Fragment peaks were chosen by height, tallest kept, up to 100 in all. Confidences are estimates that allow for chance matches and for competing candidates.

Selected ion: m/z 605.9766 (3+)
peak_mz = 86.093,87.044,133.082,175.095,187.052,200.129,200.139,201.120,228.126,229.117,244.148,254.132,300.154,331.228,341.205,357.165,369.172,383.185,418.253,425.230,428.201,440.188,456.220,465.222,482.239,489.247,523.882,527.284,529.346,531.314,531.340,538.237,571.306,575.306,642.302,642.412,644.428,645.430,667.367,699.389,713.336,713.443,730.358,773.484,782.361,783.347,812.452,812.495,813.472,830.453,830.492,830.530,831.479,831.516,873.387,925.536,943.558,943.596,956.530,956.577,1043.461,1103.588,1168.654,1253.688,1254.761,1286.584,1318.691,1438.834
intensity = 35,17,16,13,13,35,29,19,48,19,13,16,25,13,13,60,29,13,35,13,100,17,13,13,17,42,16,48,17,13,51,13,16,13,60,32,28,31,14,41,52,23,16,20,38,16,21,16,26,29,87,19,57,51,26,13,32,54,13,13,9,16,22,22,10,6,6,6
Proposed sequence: (cam)-AVEAVDAC(cam)LGEILSLAK (confidence 75%) or something else (confidence 25%)
Peaks accounted for: 331.228 [y3], 418.253 [y4], 531.340 [y5], 644.428 [y6], 773.484 [y7], 830.492 [y8], 943.596 [y9], 1103.588 [y10], 730.358 [y14++], 228.126 [b2], 357.165 [b3], 428.201 [b4], 527.284 [b5], 642.302 [b6], 713.336 [b7], 873.387 [b8], 1043.461 [b10], 201.120 [y2-NH3], 812.495 [y8-H2O], 813.472 [y8-NH3], 925.536 [y9-H2O], 200.139 [a2], 229.117 [internal VE], 300.154 [internal VEA], 86.093 [imm(L/I)]

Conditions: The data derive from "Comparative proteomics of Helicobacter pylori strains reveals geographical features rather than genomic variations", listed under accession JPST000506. Recorded for this sample: organism: Helicobacter pylori. For digestion, trypsin was used.